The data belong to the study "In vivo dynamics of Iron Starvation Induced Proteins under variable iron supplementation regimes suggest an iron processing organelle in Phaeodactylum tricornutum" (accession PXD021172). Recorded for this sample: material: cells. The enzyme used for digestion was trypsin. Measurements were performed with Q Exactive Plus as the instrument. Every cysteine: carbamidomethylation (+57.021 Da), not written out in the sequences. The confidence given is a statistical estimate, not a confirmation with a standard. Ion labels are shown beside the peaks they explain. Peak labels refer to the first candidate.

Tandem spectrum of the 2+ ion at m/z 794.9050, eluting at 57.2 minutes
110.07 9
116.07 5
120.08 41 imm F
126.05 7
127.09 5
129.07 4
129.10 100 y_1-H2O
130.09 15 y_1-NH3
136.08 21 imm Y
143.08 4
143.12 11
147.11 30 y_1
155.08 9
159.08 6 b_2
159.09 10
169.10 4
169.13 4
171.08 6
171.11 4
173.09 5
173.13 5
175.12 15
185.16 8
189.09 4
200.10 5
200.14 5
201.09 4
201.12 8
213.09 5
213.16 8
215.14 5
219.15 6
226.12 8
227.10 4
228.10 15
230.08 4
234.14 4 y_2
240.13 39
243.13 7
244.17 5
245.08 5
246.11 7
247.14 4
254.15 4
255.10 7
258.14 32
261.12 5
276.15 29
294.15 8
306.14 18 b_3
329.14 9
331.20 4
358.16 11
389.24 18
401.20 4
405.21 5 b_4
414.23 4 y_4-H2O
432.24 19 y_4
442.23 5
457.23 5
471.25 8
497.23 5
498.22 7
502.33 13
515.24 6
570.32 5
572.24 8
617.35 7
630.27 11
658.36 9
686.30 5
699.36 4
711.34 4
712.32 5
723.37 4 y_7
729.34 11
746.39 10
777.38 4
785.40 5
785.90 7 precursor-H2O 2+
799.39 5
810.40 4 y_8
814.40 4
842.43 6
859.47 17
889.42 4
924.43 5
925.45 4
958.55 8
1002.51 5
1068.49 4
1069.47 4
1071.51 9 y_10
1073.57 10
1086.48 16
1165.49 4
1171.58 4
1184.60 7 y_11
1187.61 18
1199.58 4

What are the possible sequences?
SAFVLFNSGAYPTSK
Assignment confidence: high

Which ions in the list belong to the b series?
b2, b3 and b4.

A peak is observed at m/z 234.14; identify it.
m/z 234.14 = y_2; the last 2 residues (SK), charge 1+.

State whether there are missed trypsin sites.
No missed sites.